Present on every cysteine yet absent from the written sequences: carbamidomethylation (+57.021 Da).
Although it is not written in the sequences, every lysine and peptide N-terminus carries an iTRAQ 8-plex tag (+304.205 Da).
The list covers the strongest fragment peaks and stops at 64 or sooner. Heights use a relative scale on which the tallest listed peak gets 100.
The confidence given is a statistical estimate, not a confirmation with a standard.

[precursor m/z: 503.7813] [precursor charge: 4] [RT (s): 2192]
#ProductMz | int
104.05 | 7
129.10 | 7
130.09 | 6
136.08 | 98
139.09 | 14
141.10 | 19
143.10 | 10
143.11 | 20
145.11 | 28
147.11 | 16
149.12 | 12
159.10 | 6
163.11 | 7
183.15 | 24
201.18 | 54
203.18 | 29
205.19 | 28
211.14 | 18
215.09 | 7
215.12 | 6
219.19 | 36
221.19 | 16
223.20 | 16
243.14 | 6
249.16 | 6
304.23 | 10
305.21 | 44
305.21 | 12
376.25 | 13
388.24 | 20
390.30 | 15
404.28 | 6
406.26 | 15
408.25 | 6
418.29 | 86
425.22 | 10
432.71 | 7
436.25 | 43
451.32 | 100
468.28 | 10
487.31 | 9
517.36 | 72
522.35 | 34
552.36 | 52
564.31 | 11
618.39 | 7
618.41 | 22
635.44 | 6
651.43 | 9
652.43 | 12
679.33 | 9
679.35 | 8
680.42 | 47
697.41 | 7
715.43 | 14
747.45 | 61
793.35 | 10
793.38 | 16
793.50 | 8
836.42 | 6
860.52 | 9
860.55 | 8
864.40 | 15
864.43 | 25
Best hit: MQDNAPLMTALAK - secure
Mods: only the fixed ones; Elemental formula: C73[13C]14H150N22[15N]2O25S2; Calculated mass: 2011.1056 Da; Explained intensity: 22%; Backbone bonds with an ion: 8 of 12; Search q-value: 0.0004; Taxon: Felis catus; Precursor neutral mass: 2011.096 Da
Annotated peaks: imm(M) (104.05), cleaved tag (305.21), a1 (408.25), b1 (436.25), y1 (451.32), y2 (522.35), b2 (564.31), y3-NH3 (618.41), y3 (635.44), b3 (679.35), b4 (793.38), a5 (836.42), b5 (864.43)

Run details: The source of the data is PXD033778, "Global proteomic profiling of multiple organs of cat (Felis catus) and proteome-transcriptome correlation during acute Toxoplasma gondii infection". The sample analysed here came from Felis catus. The sample: time: 7 days post-infection. The peptides come from proteins digested with trypsin. Instrument of acquisition: TripleTOF 5600.